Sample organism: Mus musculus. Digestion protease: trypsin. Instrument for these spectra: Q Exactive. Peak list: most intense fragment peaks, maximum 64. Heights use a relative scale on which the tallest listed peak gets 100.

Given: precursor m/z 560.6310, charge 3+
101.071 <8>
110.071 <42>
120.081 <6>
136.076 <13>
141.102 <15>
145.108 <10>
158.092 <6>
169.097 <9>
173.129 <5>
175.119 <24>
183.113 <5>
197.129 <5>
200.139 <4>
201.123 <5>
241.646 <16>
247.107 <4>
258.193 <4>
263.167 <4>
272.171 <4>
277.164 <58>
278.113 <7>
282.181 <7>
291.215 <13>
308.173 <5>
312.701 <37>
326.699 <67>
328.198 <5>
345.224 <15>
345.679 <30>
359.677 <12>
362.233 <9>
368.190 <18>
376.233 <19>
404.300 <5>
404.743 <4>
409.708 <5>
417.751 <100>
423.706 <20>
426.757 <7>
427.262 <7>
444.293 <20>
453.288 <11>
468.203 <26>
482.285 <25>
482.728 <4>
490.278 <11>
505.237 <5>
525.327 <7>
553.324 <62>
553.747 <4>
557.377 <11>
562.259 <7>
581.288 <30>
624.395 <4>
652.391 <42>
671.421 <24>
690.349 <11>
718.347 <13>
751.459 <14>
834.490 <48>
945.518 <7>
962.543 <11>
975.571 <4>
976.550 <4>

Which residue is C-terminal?
Arginine, R.

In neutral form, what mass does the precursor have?
The neutral mass is 1678.871 Da, from (m/z − 1.00728) × 3.

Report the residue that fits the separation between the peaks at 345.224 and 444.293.
The interval measures 99.069 and matches valine (V), residue mass 99.068.

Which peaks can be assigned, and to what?
101.071 Imm-Q, 110.071 Imm-H, 136.076 Imm-Y, 145.108 intact tag, 158.092 y1-17, 175.119 y1, 278.113 internal YN, 308.173 b1, 328.198 y3-17, 345.224 y3, 359.677 b4(2+), 423.706 b5(2+), 427.262 y4-17, 444.293 y4, 468.203 b2, 505.237 b6(2+), 553.747 b7-17(2+), 557.377 y5, 562.259 b7(2+), 581.288 b3, 671.421 y6, 690.349 a4, 718.347 b4, 834.490 y7, 945.518 y8-17, 962.543 y8

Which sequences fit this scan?
[iTRAQ4plex]-YC[Carbamidomethyl]LHQYNIVGLR
Confidence: almost certain, 99%